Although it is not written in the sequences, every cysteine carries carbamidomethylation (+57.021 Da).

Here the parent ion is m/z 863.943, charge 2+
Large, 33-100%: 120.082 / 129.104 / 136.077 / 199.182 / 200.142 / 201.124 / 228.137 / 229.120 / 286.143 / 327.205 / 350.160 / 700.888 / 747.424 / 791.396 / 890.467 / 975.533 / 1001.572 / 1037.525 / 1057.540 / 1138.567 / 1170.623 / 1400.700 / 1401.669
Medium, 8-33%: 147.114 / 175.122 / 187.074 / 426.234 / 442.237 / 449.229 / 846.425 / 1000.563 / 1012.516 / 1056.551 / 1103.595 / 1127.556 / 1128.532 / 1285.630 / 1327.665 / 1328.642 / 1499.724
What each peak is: 350.16 (y3), 449.23 (y4), 791.40 (y7), 890.47 (y8), 1037.53 (y9), 1138.57 (y10), 1285.63 (y11), 1499.72 (y13), 228.14 (b2), 327.21 (b3), 442.24 (b4), 200.14 (a2), 120.08 (Imm-F)
Possible sequences:
- NLVDFTFVENVVHGH (prob. 99%)
Chemical formula: C79H115N21O23
Calculated mass: 1725.8475 Da
Intensity explained: 37%
Backbone bonds with an ion: 9 of 14
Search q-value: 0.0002
Protein match: Sterol-4-alpha-carboxylate 3-dehydrogenase, decarboxylating (NSDHL, Q15738)
Protein positions: 233-247
Organism: Homo sapiens
Stretches of unproven order: N1-L2, E9-V11, H13-H15

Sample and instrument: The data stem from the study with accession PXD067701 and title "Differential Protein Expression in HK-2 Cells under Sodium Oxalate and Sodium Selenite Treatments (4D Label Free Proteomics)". The specimen is from Homo sapiens. Sample conditions: strain: HK-2; material: cells. Protease used: trypsin. The measurements used Q Exactive as the mass spectrometer and HCD for fragmentation.